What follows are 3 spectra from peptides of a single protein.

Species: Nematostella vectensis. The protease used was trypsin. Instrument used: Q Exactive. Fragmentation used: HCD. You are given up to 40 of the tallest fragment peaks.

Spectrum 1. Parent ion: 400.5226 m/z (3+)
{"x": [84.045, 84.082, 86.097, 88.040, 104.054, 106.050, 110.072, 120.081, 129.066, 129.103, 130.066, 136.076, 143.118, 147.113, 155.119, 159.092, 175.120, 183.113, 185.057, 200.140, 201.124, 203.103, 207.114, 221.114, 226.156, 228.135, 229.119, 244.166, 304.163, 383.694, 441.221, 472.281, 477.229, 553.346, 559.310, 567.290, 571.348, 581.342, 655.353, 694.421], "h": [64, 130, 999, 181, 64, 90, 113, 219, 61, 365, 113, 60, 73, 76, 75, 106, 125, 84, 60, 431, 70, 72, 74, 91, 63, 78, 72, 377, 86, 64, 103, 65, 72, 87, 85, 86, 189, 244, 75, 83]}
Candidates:
1. DNWETLHER (prob. 0.98)
Ions assigned:
86.097 → L/I immonium
88.040 → a1+
175.120 → y1+
110.072 → H immonium
159.092 → W immonium
441.221 → y3+
221.114 → y3++
304.163 → y2+
655.353 → y5+
477.229 → y7-NH3++
383.694 → y6-H2O++
84.045 → E-H2O immonium

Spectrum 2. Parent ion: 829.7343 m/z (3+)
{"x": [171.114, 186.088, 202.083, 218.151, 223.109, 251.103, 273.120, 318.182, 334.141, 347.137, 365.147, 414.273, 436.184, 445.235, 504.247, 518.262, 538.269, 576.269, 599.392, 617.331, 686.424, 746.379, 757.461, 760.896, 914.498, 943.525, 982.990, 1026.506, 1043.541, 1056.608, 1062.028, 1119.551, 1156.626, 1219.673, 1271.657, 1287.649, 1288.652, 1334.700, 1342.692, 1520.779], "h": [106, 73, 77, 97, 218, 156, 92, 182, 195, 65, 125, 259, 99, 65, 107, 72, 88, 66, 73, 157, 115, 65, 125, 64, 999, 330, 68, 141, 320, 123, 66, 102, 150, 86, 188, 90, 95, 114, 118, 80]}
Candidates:
1. YSNASTDDLWDYLGEASGKPVAK (prob. 0.99)
Ions assigned:
943.525 → y10+
414.273 → y4+
223.109 → a2+
251.103 → b2+
1026.506 → y19++
365.147 → b3+
757.461 → y8+
1056.608 → y11+
686.424 → y7+
1334.700 → y13+
436.184 → b4+
218.151 → y2+
273.120 → int SNA
1219.673 → y12+
1520.779 → y14+
202.083 → int SN
186.088 → int NA
599.392 → y6+
982.990 → y18++
1062.028 → y20++
347.137 → b3-H2O+
760.896 → y14++
Likely also present: AVFADLEPTVVDEVR [z=2] - b2+ 171.114, b3+ 318.182, b5+ 504.247, y4+ 518.262, b6+ 617.331, b7+ 746.379, y8+ 914.498, b10+ 1043.541, y10+ 1156.626, y11+ 1271.657, y12+ 1342.692

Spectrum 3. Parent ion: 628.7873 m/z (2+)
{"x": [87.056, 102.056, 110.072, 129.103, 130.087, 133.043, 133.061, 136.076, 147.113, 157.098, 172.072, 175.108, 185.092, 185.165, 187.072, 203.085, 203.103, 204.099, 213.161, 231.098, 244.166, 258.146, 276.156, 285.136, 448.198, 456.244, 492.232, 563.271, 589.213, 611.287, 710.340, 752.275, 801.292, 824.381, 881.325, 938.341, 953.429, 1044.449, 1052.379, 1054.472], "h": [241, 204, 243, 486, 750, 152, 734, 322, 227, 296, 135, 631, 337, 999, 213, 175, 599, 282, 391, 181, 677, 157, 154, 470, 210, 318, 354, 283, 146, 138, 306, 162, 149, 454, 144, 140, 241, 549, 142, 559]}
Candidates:
1. TTTENFASEEK (prob. 0.99)
Ions assigned:
130.087 → y1-NH3+
175.108 → a2+
203.103 → b2+
1054.472 → y9+
129.103 → y1-H2O+
824.381 → y7+
492.232 → y4+
185.092 → b2-H2O+
710.340 → y6+
563.271 → y5+
87.056 → N immonium
953.429 → y8+
147.113 → y1+
102.056 → E immonium
258.146 → y2-H2O+
276.156 → y2+

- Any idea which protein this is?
  Aminopeptidase (NEMVEDRAFT_v1g240852, A7RUV9).

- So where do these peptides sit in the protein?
  YSNASTDDLWDYLGEASGKPVAK (422-444), DNWETLHER (783-791), TTTENFASEEK (804-814).

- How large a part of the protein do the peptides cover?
  A total of 43 of 864 residues (5%).